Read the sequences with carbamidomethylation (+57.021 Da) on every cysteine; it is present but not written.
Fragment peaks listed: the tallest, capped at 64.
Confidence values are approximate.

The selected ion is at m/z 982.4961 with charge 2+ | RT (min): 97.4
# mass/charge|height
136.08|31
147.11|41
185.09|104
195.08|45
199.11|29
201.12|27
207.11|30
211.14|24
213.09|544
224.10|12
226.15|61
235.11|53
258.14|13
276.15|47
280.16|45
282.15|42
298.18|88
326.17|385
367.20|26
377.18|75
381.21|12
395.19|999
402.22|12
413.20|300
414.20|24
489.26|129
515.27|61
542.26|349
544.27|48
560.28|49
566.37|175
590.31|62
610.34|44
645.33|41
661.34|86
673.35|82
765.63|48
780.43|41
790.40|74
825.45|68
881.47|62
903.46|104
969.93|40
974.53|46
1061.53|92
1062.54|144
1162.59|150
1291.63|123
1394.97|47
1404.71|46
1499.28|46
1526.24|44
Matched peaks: y1 (147.11); a2 (185.09); b2-H2O (195.08); int. LS (201.12); int. SF-CO (207.11); b2 (213.09); int. SF (235.11); y2-H2O (258.14); y2 (276.15); a3 (298.18); b3 (326.17); b4-H2O (395.19); b4 (413.20); y4 (489.26); b5-H2O (542.26); b5 (560.28); y5 (590.31); y6 (661.34); b6 (673.35); y7 (790.40); b8 (903.46); y9 (974.53); b10 (1061.53); y11 (1162.59); y12 (1291.63); y13 (1404.71)
Likeliest peptide: (+26.02)-EGLSFLETSALEATNVEK
Estimated probability: 90%
Could also be: n/a
Modifications: an acetaldehyde adduct on the N-terminus
Precursor error: -0.5 ppm
Explained intensity: 76%
Bonds covered: 15 of 17
Neutral mass: 1962.978 Da

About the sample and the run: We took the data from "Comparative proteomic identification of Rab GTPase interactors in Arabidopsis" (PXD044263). The origin of the sample is Arabidopsis thaliana. Sample conditions: strain: Col-0; material: roots; treatment: naphthyl acetic acid; dose: 5 µM; time: 3 days after treatment (17 days growth); medium: 0.3x Murashige and Skoog, 1% sucrose, liquid; extract: anti-GFP co-immunoprecipitation of crosslinked microsomes. The proteins had been digested by trypsin. The experiment used Q Exactive as its mass spectrometer.